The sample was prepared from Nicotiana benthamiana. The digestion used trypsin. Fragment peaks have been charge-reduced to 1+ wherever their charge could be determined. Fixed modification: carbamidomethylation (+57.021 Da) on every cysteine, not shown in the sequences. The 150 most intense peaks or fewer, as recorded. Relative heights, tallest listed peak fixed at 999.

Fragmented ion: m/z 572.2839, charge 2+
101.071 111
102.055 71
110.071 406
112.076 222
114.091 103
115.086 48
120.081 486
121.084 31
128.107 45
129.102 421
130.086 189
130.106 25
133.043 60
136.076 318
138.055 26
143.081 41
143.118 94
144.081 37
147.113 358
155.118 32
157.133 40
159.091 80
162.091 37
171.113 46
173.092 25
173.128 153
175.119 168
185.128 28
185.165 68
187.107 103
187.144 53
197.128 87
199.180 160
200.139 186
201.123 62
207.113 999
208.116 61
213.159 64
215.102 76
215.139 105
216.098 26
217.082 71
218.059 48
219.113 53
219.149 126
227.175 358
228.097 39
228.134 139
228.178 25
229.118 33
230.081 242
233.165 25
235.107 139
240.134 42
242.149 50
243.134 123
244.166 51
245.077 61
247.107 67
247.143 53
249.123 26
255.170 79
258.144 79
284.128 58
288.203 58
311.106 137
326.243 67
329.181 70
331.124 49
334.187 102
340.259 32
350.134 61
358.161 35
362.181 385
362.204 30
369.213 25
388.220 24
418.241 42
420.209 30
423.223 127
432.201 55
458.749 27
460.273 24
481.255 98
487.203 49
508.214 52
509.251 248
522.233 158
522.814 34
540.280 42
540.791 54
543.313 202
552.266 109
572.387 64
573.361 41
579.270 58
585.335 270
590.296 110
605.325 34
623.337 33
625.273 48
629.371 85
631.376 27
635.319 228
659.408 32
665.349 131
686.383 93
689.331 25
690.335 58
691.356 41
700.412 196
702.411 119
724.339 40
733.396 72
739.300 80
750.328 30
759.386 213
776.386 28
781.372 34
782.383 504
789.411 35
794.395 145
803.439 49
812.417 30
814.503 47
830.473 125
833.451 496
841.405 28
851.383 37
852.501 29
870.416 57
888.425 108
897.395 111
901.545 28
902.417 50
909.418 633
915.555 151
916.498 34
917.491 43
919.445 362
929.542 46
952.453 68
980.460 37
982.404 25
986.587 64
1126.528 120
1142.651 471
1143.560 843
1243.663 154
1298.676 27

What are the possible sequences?
* [-17.0265]-QIHFLCSQK	0.99

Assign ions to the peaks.
147.113 y1; 362.204 y3; 522.233 y4; 635.319 y5; 782.383 y6; 919.445 y7; 362.181 b3; 509.251 b4; 129.102 y1-18; 130.086 y1-17; 258.144 y2-17; 902.417 y7-17; 207.113 b2-18; 851.383 b7-18; 197.128 a2; 334.187 a3; 481.255 a4; 1143.560 parent; 101.071 immonium Q; 110.071 immonium H; 120.081 immonium F; 133.043 immonium C(cam); 121.084 immonium F iso1; 130.106 y1-18 iso1; 208.116 b2-18 iso1

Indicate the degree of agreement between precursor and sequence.
Referenced to the computed m/z of 572.2844, the error is -0.9 ppm.

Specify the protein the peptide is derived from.
FACT complex subunit (LOC104232678, A0A1U7X3H4, Nicotiana sylvestris), residues 93 to 101; it is shared, with other genes numbering 4.

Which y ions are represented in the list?
y1, y3, y4, y5, y6 and y7.

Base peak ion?
The m/z 207.113 peak is b2-18, meaning the first 2 residues (QI), charge 1+ after loss of water.